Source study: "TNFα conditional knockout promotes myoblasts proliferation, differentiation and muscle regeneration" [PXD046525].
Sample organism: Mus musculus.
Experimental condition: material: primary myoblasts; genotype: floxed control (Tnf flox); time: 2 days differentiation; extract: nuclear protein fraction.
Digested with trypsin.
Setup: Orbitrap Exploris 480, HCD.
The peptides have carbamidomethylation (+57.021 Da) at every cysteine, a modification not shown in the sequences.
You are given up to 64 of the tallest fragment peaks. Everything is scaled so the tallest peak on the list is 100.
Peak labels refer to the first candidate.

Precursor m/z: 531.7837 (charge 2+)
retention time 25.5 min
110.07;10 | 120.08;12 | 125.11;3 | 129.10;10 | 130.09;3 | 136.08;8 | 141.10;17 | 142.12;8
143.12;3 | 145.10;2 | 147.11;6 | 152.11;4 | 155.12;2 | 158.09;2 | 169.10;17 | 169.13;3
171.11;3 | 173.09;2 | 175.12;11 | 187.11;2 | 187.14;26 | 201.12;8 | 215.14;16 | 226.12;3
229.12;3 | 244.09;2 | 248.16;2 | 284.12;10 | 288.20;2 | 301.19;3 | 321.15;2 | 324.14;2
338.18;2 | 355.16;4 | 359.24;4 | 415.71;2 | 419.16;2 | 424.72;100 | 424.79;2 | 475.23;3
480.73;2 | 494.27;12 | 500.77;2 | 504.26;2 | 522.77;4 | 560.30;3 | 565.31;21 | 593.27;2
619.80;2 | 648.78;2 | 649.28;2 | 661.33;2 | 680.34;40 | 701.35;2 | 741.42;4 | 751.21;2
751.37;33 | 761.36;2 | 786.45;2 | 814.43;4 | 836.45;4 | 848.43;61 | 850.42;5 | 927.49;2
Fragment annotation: 175.12 (y1+ +R), 338.18 (y2+ +Y), 494.27 (y4+ +GV), 565.31 (y5+ +A), 680.34 (y6+ +D), 751.37 (y7+ +A), 848.43 (y8+ +P), 424.72 (y8++), 215.14 (b2+ +LT), 158.09 (y1-NH3+), 321.15 (y2-NH3+), 415.71 (y8-H2O++), 187.14 (a2+), 522.77 (precursor-H2O++), 141.10 (int PA-CO), 169.10 (int PA), 244.09 (int DAG), 284.12 (int PAD), 355.16 (int PADA), 136.08 (immonium Y)
Rank 1: LTPADAGVYR (firm)
Mods: none
Molecular formula: C47H75N13O15
Theoretical neutral mass: 1061.5506 Da
Share of listed intensity explained: 72%
Backbone bonds with an ion: 7 of 9
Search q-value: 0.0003
Source protein: Obscurin (Obscn, A2AAJ9)
Order not fixed by the main ion series: L1-T2, G7-V8